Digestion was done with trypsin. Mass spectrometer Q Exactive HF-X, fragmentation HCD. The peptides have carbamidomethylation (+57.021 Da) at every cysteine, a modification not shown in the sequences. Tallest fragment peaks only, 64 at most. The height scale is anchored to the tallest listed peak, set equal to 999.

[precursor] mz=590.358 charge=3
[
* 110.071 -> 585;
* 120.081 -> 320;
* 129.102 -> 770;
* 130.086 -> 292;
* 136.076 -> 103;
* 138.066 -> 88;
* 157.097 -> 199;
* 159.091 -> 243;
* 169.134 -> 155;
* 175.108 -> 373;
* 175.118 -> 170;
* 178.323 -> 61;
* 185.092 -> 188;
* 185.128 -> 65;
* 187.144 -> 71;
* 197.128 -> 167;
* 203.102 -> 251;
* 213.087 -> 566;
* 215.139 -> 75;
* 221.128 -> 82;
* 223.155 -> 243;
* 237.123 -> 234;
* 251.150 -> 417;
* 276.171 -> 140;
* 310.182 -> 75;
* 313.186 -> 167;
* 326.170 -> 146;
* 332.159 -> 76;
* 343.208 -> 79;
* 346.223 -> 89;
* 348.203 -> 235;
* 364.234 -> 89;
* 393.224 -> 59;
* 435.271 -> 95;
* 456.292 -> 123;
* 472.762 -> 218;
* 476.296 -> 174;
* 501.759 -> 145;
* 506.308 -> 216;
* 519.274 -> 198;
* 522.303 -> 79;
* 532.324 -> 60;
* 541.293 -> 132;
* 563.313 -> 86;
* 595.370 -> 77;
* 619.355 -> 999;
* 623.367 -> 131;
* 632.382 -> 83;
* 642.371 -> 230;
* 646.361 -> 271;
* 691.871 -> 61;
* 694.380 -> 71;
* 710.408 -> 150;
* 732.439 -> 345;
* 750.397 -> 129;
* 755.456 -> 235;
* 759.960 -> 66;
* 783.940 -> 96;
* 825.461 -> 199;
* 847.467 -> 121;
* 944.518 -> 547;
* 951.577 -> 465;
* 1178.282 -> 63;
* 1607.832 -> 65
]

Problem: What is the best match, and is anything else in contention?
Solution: HLIAAPSKPVLWIAPR
Probability: 99%
Close rivals: none found

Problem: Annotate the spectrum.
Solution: [(175.118, "y(1)"), (343.208, "y(3)"), (456.292, "y(4)"), (642.371, "y(5)"), (755.456, "y(6)"), (951.577, "y(8)"), (476.296, "y(8) 2+"), (632.382, "y(11) 2+"), (759.960, "y(14) 2+"), (251.150, "b(2)"), (364.234, "b(3)"), (435.271, "b(4)"), (506.308, "b(5)"), (346.223, "b(3)-H2O"), (223.155, "a(2)"), (313.186, "int. PSK"), (110.071, "imm H"), (159.091, "imm W")]
Probable co-eluting peptide: TTFKPLHPDIPVTFR/3 at m/z 590.33, with b(2) 203.102, y(4) 522.303, y(5) 619.355, y(6) 732.439, b(7) 825.461, y(7) 847.467, y(8) 944.518